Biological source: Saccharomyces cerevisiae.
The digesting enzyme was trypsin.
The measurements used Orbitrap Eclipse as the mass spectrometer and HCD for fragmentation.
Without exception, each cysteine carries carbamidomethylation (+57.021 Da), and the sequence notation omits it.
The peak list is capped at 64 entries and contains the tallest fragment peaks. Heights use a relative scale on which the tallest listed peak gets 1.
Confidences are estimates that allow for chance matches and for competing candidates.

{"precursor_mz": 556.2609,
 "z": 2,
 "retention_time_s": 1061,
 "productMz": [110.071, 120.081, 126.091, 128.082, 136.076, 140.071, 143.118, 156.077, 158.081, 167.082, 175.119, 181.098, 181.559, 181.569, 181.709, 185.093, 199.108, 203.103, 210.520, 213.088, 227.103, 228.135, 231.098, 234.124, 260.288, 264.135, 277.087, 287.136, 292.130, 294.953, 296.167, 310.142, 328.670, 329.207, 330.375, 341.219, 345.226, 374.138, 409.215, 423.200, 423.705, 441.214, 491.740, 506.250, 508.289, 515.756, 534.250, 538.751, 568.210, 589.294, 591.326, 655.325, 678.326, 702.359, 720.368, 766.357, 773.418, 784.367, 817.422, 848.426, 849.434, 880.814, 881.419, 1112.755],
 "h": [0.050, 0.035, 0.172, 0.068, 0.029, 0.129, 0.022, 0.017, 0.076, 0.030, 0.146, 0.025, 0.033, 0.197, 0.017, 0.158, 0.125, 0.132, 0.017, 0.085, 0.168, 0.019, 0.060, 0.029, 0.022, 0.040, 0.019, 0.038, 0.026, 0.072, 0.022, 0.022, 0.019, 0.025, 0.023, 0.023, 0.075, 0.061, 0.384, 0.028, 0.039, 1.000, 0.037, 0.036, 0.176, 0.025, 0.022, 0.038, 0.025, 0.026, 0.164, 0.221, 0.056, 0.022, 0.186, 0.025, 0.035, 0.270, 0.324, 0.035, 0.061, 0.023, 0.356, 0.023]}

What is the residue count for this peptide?
Peptide length = 8 residues.

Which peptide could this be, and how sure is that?
ETPEM(ox)YK(ac)R
Confidence: confident
Other candidates: none found

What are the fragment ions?
126.091 is immonium K(ac)-17, 136.076 is immonium Y, 143.118 is immonium K(ac), 175.119 is y1, 181.098 is int(TP-18), 199.108 is int(TP), 203.103 is a2, 213.088 is b2-18, 227.103 is int(PE), 231.098 is b2, 277.087 is int(EM(ox)), 310.142 is b3-18, 345.226 is y2, 374.138 is int(PEM(ox)), 409.215 is y6-64^2+, 441.214 is y6^2+, 491.740 is y7^2+, 508.289 is y3, 591.326 is y4-64, 655.325 is y4, 720.368 is y5-64, 766.357 is y5-18, 784.367 is y5, 817.422 is y6-64, 881.419 is y6

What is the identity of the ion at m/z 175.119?
That peak, m/z 175.119, is y1: the last residue (R), charge 1+.

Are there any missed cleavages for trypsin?
No.

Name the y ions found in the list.
y1, y2, y3, y4, y5, y6 and y7.

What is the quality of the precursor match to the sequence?
Error in ppm: +5.1 (calculated m/z 556.2581).